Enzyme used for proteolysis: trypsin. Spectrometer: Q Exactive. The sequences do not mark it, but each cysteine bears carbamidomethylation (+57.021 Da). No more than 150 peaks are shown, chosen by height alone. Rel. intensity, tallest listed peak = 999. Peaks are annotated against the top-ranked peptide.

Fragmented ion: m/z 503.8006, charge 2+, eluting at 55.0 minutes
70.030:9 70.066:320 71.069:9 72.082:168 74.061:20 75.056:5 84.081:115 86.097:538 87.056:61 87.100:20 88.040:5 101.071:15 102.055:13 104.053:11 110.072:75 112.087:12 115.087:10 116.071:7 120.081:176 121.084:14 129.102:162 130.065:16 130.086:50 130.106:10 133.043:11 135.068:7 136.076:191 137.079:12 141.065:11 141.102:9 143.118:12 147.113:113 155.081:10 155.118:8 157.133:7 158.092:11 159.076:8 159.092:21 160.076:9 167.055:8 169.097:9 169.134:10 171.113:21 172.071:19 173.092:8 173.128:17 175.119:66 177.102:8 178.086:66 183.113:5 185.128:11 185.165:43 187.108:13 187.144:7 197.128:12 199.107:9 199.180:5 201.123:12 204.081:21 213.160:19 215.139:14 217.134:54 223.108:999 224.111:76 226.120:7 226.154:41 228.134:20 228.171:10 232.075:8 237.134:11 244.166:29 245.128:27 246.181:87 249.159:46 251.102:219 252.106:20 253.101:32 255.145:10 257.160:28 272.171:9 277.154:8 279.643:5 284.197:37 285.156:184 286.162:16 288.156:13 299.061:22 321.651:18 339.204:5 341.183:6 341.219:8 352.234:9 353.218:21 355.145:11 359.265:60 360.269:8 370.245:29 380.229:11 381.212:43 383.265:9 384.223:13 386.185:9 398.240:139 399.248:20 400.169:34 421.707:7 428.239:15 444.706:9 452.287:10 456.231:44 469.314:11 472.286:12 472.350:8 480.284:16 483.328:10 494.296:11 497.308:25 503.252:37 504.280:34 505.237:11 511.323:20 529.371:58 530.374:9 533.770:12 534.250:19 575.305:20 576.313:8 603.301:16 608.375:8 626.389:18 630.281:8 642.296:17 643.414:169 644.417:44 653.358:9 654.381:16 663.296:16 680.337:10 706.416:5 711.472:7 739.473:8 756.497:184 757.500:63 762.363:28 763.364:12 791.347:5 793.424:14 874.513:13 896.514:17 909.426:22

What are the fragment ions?
| m/z | ion |
|---|---|
| 147.113 | y1 |
| 246.181 | y2 |
| 359.265 | y3 |
| 472.350 | y4 |
| 529.371 | y5 |
| 643.414 | y6 |
| 756.497 | y7 |
| 251.102 | b2 |
| 129.102 | y1-H2O |
| 130.086 | y1-NH3 |
| 228.171 | y2-H2O |
| 626.389 | y6-NH3 |
| 739.473 | y7-NH3 |
| 223.108 | a2 |
| 143.118 | internal GL-CO |
| 171.113 | internal GL |
| 172.071 | internal NG |
| 185.165 | internal IV-CO |
| 213.160 | internal IV |
| 228.134 | internal IN |
| 249.159 | internal YI-CO |
| 277.154 | internal YI |
| 284.197 | internal GLI |
| 285.156 | internal ING |
| 383.265 | internal GLIV |
| 398.240 | internal INGL |
| 72.082 | immonium V |
| 84.081 | immonium K-NH3 |
| 86.097 | immonium L/I |
| 87.056 | immonium N |
| 136.076 | immonium Y |
| 87.100 | immonium L/I isotope |
| 130.106 | y1-H2O isotope |
| 137.079 | immonium Y isotope |
| 224.111 | a2 isotope |
| 252.106 | b2 isotope |
| 286.162 | internal ING isotope |
| 360.269 | y3 isotope |
| 530.374 | y5 isotope |
| 644.417 | y6 isotope |
| 757.500 | y7 isotope |

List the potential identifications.
SYINGLIVK
Est. probability: 99%
Lower-ranked matches: none

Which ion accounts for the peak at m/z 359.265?
Peak m/z 359.265 -> y3: the last 3 residues (IVK), charge 1+.

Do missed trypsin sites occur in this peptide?
Count: 0.